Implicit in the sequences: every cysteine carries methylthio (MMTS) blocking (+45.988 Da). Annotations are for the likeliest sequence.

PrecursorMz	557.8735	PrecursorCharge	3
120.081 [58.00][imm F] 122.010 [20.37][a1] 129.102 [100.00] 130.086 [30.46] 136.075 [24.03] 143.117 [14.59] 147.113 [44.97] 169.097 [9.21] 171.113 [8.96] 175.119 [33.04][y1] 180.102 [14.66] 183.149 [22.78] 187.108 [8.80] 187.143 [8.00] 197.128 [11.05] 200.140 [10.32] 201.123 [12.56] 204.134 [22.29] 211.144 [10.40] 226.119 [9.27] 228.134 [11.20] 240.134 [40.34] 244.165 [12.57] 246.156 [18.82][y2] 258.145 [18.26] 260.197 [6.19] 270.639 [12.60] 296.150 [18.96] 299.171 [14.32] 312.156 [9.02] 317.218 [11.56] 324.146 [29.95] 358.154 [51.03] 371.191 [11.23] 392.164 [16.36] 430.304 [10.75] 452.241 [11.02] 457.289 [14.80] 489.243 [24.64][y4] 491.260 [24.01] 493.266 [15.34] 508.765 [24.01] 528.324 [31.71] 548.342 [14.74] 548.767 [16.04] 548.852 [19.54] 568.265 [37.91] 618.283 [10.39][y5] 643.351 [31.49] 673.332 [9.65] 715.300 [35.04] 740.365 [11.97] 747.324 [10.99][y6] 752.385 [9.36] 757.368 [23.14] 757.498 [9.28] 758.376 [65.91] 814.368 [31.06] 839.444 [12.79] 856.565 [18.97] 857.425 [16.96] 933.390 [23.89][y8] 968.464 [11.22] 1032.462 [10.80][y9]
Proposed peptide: CGFCHVGEEENEAR (firm)
Modifications: only the fixed ones
Chemical formula: C65H98N20O24S4
Calculated mass: 1670.5946 Da
Mass error: +2.5 ppm
Matched intensity: 16%
Bond coverage: 7 of 13
Protein: PHD finger protein 6 (PHF6, Q8IWS0)
Protein's organism: Homo sapiens
Precursor neutral mass: 1670.599 Da
Order not fixed by the main ion series: C1-H5, G7-E8, N11-E12

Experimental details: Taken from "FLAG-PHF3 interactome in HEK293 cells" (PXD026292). Sample species: Homo sapiens. The protease used was trypsin. Tandem mass spectra were obtained on Q Exactive by means of HCD fragmentation.